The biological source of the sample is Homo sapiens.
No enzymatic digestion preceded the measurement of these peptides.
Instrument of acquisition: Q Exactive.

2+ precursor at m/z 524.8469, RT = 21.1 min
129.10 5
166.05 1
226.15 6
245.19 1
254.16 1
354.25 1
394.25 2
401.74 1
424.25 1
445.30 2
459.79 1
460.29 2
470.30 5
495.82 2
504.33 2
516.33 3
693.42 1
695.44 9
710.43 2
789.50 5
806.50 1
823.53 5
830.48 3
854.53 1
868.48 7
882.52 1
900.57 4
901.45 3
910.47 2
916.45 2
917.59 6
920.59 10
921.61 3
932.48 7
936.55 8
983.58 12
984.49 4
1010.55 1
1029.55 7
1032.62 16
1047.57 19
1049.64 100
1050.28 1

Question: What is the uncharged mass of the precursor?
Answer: That works out to 1047.679 Da: (m/z − 1.00728) × 2.

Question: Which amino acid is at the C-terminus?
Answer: It is leucine or isoleucine (L/I).

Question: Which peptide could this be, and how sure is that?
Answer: KPKPKPQLL - 99%

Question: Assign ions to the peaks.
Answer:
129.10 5 unassigned
166.05 1 unassigned
226.15 6 b2
245.19 1 y2
254.16 1 unassigned
354.25 1 b3
394.25 2 b7-NH3++
401.74 1 unassigned
424.25 1 unassigned
445.30 2 unassigned
459.79 1 unassigned
460.29 2 unassigned
470.30 5 y4
495.82 2 unassigned
504.33 2 unassigned
516.33 3 p-NH3++
693.42 1 unassigned
695.44 9 y6
710.43 2 unassigned
789.50 5 unassigned
806.50 1 y7-NH3
823.53 5 y7
830.48 3 unassigned
854.53 1 unassigned
868.48 7 unassigned
882.52 1 unassigned
900.57 4 b8-NH3
901.45 3 unassigned
910.47 2 unassigned
916.45 2 unassigned
917.59 6 b8
920.59 10 y8
921.61 3 unassigned
932.48 7 unassigned
936.55 8 unassigned
983.58 12 unassigned
984.49 4 unassigned
1010.55 1 unassigned
1029.55 7 unassigned
1032.62 16 unassigned
1047.57 19 unassigned
1049.64 100 unassigned
1050.28 1 unassigned

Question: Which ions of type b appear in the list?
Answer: b2, b3 and b8.